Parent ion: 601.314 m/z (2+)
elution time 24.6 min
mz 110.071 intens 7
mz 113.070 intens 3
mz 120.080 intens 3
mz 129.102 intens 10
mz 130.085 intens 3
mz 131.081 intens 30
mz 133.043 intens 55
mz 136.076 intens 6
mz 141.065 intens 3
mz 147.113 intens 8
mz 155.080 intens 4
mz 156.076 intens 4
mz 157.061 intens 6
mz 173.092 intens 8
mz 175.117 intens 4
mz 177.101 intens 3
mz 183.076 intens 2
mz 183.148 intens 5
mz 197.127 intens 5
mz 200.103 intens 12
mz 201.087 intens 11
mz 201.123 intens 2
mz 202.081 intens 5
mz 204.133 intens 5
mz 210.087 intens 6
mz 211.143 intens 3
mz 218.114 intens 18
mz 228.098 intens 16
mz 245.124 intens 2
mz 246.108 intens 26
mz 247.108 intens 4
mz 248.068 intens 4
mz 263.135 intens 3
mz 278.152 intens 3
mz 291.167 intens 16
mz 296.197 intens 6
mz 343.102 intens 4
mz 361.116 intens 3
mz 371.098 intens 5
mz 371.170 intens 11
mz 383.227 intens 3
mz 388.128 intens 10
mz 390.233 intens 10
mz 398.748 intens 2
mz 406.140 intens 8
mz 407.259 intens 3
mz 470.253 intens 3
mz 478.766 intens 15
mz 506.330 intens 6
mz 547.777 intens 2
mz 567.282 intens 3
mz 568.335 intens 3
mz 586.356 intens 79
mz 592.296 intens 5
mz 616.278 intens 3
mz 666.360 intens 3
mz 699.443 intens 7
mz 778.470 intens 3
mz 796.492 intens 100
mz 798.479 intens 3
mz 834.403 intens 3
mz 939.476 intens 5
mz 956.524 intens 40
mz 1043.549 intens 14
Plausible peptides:
* [Carbamidomethyl]-TSC[Carbamidomethyl]PIPVVSGK, probability 70%
Neutral mass: 1200.613 Da
Peak identities: y1 147.113, y2 204.133, y3 291.167, y4 390.233, y6 586.356, y7 699.443, y8 796.492, y8²⁺ 398.748, y9 956.524, y9²⁺ 478.766, y10 1043.549, b2 246.108, b3 406.140, b5 616.278, y1-H2O 129.102, y1-NH3 130.085, y9-NH3²⁺ 470.253, b2-H2O 228.098, b3-H2O 388.128, a1 131.081, a2 218.114, internal-PI-CO 183.148, internal-PV 197.127, internal-PI 211.143, internal-SC[Carbamidomethyl] 248.068, internal-PVV 296.197, internal-PVVS 383.227, internal-PIPVV 506.330, imm. C(cam) 133.043

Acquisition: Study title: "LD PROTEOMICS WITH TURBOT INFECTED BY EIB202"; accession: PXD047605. The sample was obtained from Scophthalmus maximus. Conditions of this sample: material: liver lipid droplets; time: 48 hours post-injection; treatment: PBS injection (control). Digestion was done with trypsin. Instrument: Q Exactive HF, HCD.